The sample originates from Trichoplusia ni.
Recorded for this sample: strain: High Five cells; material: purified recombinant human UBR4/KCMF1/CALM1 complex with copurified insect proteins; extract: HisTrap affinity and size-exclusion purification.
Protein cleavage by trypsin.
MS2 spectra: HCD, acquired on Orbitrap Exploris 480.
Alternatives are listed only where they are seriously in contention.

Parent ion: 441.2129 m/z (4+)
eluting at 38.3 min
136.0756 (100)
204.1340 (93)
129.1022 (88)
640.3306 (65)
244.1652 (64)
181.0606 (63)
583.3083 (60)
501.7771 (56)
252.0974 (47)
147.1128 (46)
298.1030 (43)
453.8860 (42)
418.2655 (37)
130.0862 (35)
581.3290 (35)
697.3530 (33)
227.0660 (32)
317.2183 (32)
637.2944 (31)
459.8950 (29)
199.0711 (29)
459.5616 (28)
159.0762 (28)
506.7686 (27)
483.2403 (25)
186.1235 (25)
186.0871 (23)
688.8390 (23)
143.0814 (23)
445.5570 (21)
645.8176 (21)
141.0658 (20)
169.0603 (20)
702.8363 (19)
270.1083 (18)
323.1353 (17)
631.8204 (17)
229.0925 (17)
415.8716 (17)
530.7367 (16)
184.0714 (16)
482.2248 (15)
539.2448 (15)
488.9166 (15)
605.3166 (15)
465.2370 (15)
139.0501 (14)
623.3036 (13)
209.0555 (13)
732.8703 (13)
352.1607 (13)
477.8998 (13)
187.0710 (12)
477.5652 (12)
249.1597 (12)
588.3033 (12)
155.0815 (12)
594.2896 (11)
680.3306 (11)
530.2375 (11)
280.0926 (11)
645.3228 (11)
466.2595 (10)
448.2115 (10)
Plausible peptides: {"(-18.01)-EDAANNYARGHYTIGK": "possible"}
Precursor neutral mass: 1760.822 Da
Assignments: 129.1022 is y1-H2O, 130.0862 is y1-NH3, 136.0756 is immonium Y, 143.0814 is int AA, 147.1128 is y1, 159.0762 is int DA-CO, 186.0871 is int AN, 186.1235 is y2-H2O, 187.0710 is int DA, 199.0711 is a2, 204.1340 is y2, 209.0555 is b2-H2O, 227.0660 is b2, 229.0925 is int NN, 270.1083 is a3, 280.0926 is b3-H2O, 298.1030 is b3, 317.2183 is y3, 418.2655 is y4, 465.2370 is y12^3, 466.2595 is y8^2, 488.9166 is y13^3, 501.7771 is y9^2, 539.2448 is b15^3, 581.3290 is y5, 583.3083 is y10^2, 631.8204 is y11-NH3^2, 640.3306 is y11^2, 688.8390 is y12-NH3^2, 697.3530 is y12^2, 732.8703 is y13^2